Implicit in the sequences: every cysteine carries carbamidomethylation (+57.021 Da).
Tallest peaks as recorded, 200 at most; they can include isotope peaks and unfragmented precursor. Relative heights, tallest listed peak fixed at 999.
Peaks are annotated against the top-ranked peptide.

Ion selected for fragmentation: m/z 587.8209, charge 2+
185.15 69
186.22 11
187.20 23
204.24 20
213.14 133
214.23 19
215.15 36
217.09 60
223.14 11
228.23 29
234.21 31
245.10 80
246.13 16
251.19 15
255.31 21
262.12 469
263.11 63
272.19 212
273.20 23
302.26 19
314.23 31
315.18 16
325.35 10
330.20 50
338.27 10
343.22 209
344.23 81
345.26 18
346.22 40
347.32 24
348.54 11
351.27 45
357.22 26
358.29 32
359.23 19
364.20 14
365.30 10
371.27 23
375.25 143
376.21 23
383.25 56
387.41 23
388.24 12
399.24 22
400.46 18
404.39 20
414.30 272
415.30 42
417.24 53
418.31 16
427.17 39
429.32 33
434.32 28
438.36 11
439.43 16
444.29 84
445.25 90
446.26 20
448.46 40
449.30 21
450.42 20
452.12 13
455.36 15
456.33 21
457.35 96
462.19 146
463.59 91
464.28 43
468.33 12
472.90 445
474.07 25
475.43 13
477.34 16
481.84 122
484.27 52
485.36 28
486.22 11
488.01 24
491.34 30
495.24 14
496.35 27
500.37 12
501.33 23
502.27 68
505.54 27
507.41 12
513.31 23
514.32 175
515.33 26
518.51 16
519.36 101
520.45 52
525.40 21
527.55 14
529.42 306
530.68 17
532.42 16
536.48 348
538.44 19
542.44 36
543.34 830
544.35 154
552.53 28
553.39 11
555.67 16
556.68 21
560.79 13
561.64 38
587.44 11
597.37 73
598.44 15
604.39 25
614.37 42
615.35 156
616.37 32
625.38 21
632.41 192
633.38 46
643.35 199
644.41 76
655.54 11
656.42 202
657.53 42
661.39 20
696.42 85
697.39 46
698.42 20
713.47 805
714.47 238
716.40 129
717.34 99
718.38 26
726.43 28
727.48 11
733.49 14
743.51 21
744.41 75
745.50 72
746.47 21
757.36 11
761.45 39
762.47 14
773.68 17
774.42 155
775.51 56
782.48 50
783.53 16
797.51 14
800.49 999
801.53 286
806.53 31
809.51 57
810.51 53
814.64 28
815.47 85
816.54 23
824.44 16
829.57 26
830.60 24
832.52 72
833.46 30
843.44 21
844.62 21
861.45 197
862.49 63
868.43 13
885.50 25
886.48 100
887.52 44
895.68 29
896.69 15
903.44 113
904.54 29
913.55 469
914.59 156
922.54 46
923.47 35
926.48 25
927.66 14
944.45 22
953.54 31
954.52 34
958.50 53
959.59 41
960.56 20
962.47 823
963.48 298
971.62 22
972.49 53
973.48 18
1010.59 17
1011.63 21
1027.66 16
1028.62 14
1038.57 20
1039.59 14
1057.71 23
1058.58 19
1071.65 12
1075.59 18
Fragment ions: 234.21: a2, 245.10: b2-NH3, 262.12: b2, 272.19: y2, 343.22: y3, 358.29: b3-NH3, 375.25: b3, 376.21: b3 isotope, 414.30: y4, 415.30: y4 isotope, 434.32: a4, 444.29: b4-H2O, 445.25: b4-NH3, 446.26: b4-NH3 isotope, 457.35: y9++, 462.19: b4, 501.33: b5-H2O, 502.27: b5-NH3, 514.32: y10++, 519.36: b5, 543.34: y5, 544.35: y5 isotope, 614.37: b6-H2O, 615.35: b6-NH3, 616.37: b6-NH3 isotope, 632.41: b6, 633.38: b6 isotope, 656.42: y6, 657.53: y6 isotope, 696.42: y7-NH3, 697.39: y7-NH3 isotope, 713.47: y7, 714.47: y7 isotope, 744.41: b7-NH3, 761.45: b7, 762.47: b7 isotope, 782.48: y8-H2O, 783.53: y8-H2O isotope, 800.49: y8, 801.53: y8 isotope, 815.47: b8-NH3, 816.54: b8-NH3 isotope, 832.52: b8, 833.46: b8 isotope, 885.50: b9-H2O, 886.48: b9-NH3, 887.52: b9-NH3 isotope, 903.44: b9, 904.54: b9 isotope, 913.55: y9, 914.59: y9 isotope
Best hit: FNLSGIEAAPR
Estimated probability: 0.90
Modifications: none
Elemental formula: C52H83N15O16
Monoisotopic mass: 1173.6142 Da
Error: +11.1 ppm
Intensity explained: 53%
Bond coverage: 9 of 10
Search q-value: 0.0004
Organism: Mesomycoplasma hyopneumoniae

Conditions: Organisms in this study: Mesomycoplasma hyopneumoniae 232 and Mycoplasma feriruminatoris. Recorded for this sample: strain: 232; material: cells; medium: Hayflick medium without glucose with 0.5% sodium pyruvate; time: 48 h growth. Protein cleavage by trypsin. MS instrument: LTQ Orbitrap Velos | fragmentation: CID. Fragment tolerance: 0.5 m/z.